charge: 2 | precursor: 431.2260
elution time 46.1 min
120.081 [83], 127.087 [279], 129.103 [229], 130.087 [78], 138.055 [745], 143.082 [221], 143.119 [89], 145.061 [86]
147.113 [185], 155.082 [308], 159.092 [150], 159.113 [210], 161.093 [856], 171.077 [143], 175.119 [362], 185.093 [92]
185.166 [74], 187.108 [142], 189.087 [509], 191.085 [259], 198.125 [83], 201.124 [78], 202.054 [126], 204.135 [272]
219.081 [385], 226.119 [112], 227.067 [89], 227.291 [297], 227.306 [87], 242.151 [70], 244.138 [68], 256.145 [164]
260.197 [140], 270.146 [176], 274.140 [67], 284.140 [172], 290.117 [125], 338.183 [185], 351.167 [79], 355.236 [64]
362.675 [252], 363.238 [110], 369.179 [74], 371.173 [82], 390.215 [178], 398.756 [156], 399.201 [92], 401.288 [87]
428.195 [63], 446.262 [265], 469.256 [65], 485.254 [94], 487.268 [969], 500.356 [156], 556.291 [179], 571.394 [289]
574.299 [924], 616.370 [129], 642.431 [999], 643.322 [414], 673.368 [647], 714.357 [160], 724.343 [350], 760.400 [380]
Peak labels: y1-H2O (129.103), y1-NH3 (130.087), y1 (147.113), imm. W (159.092), a2 (161.093), b2-H2O (171.077), y2-NH3 (187.108), b2 (189.087), y2 (204.135), y4 2+ (244.138), b3-H2O (270.146), internal SVS (274.140), internal SPW (371.173), y3 (390.215), internal SPWG (428.195), y4-H2O (469.256), y4 (487.268), y5-H2O (556.291), y5 (574.299), y6 (673.368), y7 (760.400)
Candidates, best first:
- TSVSPWGK, probability 99%
Formula: C39H60N10O12
Calculated monoisotopic mass: 860.4392 Da
Precursor mass error: -2.1 ppm
Backbone bonds with an ion: 7 of 7
Measured neutral mass: 860.437 Da
Order not fixed by the main ion series: none

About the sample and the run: The biological source of the sample is Arabidopsis thaliana. Sample details: strain: Col-0; material: seedlings, 7-day-old; extract: streptavidin pull-down of biotinylated proteins, on-bead trypsin digest. Digested with trypsin. Note that the data were acquired on Orbitrap Exploris 480 with HCD fragmentation.